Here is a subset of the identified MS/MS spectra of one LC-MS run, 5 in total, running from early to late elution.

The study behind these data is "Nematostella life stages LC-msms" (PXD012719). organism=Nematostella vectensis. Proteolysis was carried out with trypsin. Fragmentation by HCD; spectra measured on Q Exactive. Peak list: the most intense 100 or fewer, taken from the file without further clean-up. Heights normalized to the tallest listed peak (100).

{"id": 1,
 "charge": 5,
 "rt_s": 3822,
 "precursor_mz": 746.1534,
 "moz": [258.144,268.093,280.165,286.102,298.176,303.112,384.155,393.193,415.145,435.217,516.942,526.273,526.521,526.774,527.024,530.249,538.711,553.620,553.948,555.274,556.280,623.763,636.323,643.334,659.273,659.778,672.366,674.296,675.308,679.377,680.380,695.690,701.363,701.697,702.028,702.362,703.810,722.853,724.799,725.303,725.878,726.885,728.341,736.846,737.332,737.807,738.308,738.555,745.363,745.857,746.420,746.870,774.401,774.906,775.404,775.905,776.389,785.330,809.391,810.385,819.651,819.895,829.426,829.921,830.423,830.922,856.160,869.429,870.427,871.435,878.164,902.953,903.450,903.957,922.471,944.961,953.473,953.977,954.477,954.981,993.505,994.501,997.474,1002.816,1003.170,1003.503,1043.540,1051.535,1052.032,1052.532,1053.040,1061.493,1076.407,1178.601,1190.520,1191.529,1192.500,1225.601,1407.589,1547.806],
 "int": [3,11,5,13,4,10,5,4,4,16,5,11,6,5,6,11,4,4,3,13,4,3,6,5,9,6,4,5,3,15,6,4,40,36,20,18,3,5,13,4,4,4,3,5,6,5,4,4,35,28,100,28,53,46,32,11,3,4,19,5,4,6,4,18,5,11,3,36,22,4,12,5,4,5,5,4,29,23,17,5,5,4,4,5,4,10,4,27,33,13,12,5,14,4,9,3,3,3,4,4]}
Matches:
- DTSEGTQTETKDEAEPVTEQPPKEVQPELHSMR isolated at M+3, probability 90%
Calculated monoisotopic mass: 3722.7217 Da | Bond coverage: 11 of 32 | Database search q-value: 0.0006 | Protein match: Enoyl reductase (ER) domain-containing protein (NEMVEDRAFT_v1g86996, A7RMP3) | Position in protein: 8-40 | Precursor neutral mass: 3725.731 Da (M+3 peak)
Annotation: 258.144 -> internal KE | 280.165 -> internal PVT-H2O | 286.102 -> b3-H2O+ | 298.176 -> internal PVT | 393.193 -> y3+ | 415.145 -> b4-H2O+ | 435.217 -> y7++ | 530.249 -> y4+ | 555.274 -> internal PVTEQ | 556.280 -> internal PVTEQ iso1 | 643.334 -> y5+ | 679.377 -> internal PPKEVQ | 680.380 -> internal PPKEVQ iso1 | 701.363 -> y18+++ | 701.697 -> y18+++ iso1 | 702.028 -> y18+++ iso2 | 702.362 -> y18+++ iso3 | 725.878 -> y12++ | 774.401 -> y13++ | 774.906 -> y13++ iso1 | 775.404 -> y13++ iso2 | 775.905 -> y13++ iso3 | 829.426 -> y14-H2O++ | 829.921 -> y14-NH3++ | 830.423 -> y14-NH3++ iso1 | 830.922 -> y14-NH3++ iso2 | 869.429 -> y7+ | 870.427 -> y7+ iso1 | 871.435 -> y7+ iso2 | 902.953 -> y15++ | 903.450 -> y15++ iso1 | 903.957 -> y15++ iso2 | 944.961 -> y16-NH3++ | 953.473 -> y16++ | 953.977 -> y16++ iso1 | 954.477 -> y16++ iso2 | 954.981 -> y16++ iso3 | 997.474 -> y8+ | 1051.535 -> y18++ | 1052.032 -> y18++ iso1 | 1052.532 -> y18++ iso2 | 1053.040 -> y18++ iso3 | 1225.601 -> y10+ | 1547.806 -> y13+

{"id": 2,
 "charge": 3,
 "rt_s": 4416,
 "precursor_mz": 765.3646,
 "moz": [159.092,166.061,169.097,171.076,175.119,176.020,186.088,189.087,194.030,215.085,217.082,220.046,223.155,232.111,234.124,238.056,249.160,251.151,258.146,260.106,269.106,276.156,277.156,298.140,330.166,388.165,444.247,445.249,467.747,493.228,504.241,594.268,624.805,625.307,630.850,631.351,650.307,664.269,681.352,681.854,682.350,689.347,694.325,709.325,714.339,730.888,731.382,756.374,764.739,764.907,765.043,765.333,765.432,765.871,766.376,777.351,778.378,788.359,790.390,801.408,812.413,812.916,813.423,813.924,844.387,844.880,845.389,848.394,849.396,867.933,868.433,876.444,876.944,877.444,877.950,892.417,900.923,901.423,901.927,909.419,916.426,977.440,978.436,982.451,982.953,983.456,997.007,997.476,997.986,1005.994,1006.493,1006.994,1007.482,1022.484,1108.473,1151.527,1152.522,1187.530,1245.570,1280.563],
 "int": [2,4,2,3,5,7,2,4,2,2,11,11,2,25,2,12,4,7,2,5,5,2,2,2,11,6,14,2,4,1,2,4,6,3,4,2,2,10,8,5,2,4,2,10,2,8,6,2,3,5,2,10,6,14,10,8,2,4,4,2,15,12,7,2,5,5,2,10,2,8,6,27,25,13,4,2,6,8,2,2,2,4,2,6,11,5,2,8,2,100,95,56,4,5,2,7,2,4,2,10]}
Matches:
- TDIYINGEHVETMTSSAPAEK isolated at M+1, probability 99%
Calculated monoisotopic mass: 2292.0580 Da | Bond coverage: 12 of 20 | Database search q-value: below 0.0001 | Protein match: Uncharacterized protein (NEMVEDRAFT_v1g162091, A7RRZ1) | Position in protein: 269-289 | Precursor neutral mass: 2293.072 Da (M+1 peak)
Annotation: 189.087 -> a2+ | 217.082 -> b2+ | 258.146 -> y5++ | 276.156 -> y2+ | 330.166 -> b3+ | 444.247 -> y4+ | 445.249 -> y4+ iso1 | 493.228 -> b4+ | 689.347 -> y7+ | 694.325 -> y13++ | 790.390 -> y8+ | 844.387 -> y16++ | 892.417 -> y17-NH3++ | 900.923 -> y17++ | 901.423 -> y17++ iso1 | 901.927 -> y17++ iso2 | 916.426 -> b17-H2O++ | 982.451 -> y18++ | 982.953 -> y18++ iso1 | 983.456 -> y18++ iso2 | 1022.484 -> y10+ | 1151.527 -> y11+ | 1152.522 -> y11+ iso1

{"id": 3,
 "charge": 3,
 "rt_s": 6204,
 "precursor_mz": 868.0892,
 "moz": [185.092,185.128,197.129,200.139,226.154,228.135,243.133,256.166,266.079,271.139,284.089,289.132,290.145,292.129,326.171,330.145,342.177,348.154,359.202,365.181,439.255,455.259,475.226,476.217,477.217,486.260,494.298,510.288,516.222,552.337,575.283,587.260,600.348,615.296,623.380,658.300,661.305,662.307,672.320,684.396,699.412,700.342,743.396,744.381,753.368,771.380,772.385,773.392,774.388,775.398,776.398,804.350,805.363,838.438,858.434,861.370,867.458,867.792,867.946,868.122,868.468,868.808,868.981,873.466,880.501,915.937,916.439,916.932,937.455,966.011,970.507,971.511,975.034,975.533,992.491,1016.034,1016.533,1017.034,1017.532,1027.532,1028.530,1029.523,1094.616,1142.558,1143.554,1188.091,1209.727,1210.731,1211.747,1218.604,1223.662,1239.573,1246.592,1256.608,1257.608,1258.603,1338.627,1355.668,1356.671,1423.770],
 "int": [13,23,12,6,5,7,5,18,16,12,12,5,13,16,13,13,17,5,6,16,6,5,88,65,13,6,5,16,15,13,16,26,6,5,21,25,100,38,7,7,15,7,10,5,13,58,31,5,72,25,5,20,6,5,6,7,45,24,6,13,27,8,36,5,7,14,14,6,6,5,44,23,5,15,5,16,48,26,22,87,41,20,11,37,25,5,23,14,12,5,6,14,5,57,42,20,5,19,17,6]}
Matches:
- AIAAGAC[+57.0215]GVPSYQVNDGPVLWGQDR isolated at M+1, probability 99%
Calculated monoisotopic mass: 2600.2442 Da | Bond coverage: 16 of 24 | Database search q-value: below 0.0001 | Protein match: C2H2-type domain-containing protein (NEMVEDRAFT_v1g243590, A7S8K4) | Position in protein: 522-546 | Precursor neutral mass: 2601.246 Da (M+1 peak)
Annotation: 185.092 -> internal PS | 185.128 -> b2+ | 197.129 -> internal VP | 200.139 -> internal QV-CO | 228.135 -> internal QV | 256.166 -> b3+ | 271.139 -> internal AAGA | 290.145 -> y2+ | 292.129 -> internal YQ | 330.145 -> internal PSY-H2O | 342.177 -> internal QVN | 348.154 -> internal PSY | 455.259 -> b6+ | 475.226 -> y4+ | 476.217 -> internal PSYQ | 477.217 -> internal PSYQ iso1 | 575.283 -> internal PSYQV | 615.296 -> b7+ | 661.305 -> y5+ | 662.307 -> y5+ iso1 | 672.320 -> b8+ | 753.368 -> b9-H2O+ | 771.380 -> b9+ | 772.385 -> b9+ iso1 | 773.392 -> b9+ iso2 | 774.388 -> y6+ | 775.398 -> y6+ iso1 | 776.398 -> y6+ iso2 | 873.466 -> y7+ | 915.937 -> y16++ | 916.439 -> y16++ iso1 | 937.455 -> b11-H2O+ | 970.507 -> y8+ | 971.511 -> y8+ iso1 | 1027.532 -> y9+ | 1028.530 -> y9+ iso1 | 1142.558 -> y10+ | 1143.554 -> y10+ iso1 | 1239.573 -> y11-NH3+ | 1246.592 -> b13+ | 1256.608 -> y11+ | 1257.608 -> y11+ iso1 | 1258.603 -> y11+ iso2 | 1338.627 -> y12-NH3+ | 1355.668 -> y12+ | 1356.671 -> y12+ iso1

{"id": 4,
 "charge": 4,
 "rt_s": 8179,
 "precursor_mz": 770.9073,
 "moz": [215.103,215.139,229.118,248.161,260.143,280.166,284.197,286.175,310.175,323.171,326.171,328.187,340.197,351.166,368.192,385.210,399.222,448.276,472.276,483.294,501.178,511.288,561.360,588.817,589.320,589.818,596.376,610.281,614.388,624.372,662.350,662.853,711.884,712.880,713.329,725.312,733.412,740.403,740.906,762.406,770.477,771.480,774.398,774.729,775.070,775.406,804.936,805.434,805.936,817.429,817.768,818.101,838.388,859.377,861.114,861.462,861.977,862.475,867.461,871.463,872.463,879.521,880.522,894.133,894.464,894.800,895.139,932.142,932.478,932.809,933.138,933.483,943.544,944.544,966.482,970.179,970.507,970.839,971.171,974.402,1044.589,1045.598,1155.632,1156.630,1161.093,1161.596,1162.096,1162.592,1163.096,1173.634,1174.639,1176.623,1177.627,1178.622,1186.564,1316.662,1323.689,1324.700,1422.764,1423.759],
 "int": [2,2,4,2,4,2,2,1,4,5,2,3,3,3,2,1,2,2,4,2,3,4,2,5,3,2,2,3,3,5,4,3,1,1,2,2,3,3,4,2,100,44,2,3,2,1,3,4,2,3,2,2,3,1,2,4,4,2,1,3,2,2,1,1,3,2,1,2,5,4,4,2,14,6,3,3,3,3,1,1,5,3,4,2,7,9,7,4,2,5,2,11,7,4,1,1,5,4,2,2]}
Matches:
- GILDVMKPC[+57.0215]QDVLSVVFPIKLDNGEYK isolated at M+3, probability 99%
Calculated monoisotopic mass: 3076.5977 Da | Bond coverage: 13 of 26 | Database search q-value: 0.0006 | Protein match: Glutamate dehydrogenase (NEMVEDRAFT_v1g243194, A7S6F3) | Position in protein: 87-113 | Precursor neutral mass: 3079.600 Da (M+3 peak)
Annotation: 284.197 -> b3+ | 286.175 -> internal SVV | 310.175 -> y2+ | 328.187 -> internal LDV | 399.222 -> b4+ | 501.178 -> internal PC[+57.0215]QD | 588.817 -> y10++ | 589.320 -> y10++ iso1 | 589.818 -> y10++ iso2 | 610.281 -> y5+ | 662.350 -> y11++ | 662.853 -> y11++ iso1 | 711.884 -> y12++ | 713.329 -> internal PC[+57.0215]QDVL | 725.312 -> y6+ | 740.403 -> b7-NH3+ | 774.398 -> y20+++ | 774.729 -> y20+++ iso1 | 775.070 -> y20+++ iso2 | 775.406 -> y20+++ iso3 | 804.936 -> y14++ | 805.434 -> y14++ iso1 | 805.936 -> y14++ iso2 | 838.388 -> y7+ | 861.462 -> y15++ | 932.142 -> y24+++ | 932.478 -> y24+++ iso1 | 932.809 -> y24+++ iso2 | 933.138 -> y24+++ iso3 | 966.482 -> y8+ | 1161.093 -> y20++ | 1161.596 -> y20++ iso1 | 1162.096 -> y20++ iso2 | 1162.592 -> y20++ iso3 | 1176.623 -> y10+ | 1177.627 -> y10+ iso1 | 1178.622 -> y10+ iso2 | 1323.689 -> y11+ | 1324.700 -> y11+ iso1 | 1422.764 -> y12+ | 1423.759 -> y12+ iso1

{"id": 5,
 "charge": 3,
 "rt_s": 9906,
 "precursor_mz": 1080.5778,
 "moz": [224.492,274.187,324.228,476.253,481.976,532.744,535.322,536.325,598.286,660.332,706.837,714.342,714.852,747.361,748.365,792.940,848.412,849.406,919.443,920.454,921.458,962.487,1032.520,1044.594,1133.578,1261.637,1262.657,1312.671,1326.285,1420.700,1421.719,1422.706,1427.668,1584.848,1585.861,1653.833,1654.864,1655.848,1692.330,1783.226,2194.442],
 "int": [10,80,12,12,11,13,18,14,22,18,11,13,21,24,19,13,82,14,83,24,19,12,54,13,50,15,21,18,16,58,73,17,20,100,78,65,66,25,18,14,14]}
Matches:
- KWEGNPADTTLVDLLPLLQTIATSGVDDVR isolated at M+2, probability 90%
Calculated monoisotopic mass: 3236.6929 Da | Bond coverage: 11 of 29 | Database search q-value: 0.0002 | Protein match: Mitochondrial import inner membrane translocase subunit TIM50 (NEMVEDRAFT_v1g122269, A7SL29) | Position in protein: 142-171 | Precursor neutral mass: 3238.712 Da (M+2 peak)
Annotation: 274.187 -> y2+ | 324.228 -> internal LLP | 598.286 -> b11-H2O++ | 660.332 -> y6+ | 714.342 -> b13++ | 747.361 -> y7+ | 748.365 -> y7+ iso1 | 792.940 -> y15++ | 848.412 -> y8+ | 919.443 -> y9+ | 920.454 -> y9+ iso1 | 921.458 -> y9+ iso2 | 1032.520 -> y10+ | 1133.578 -> y11+ | 1261.637 -> y12+ | 1312.671 -> b12+ | 1427.668 -> b13+ | 1584.848 -> y15+ | 1585.861 -> y15+ iso1 | 1653.833 -> b15+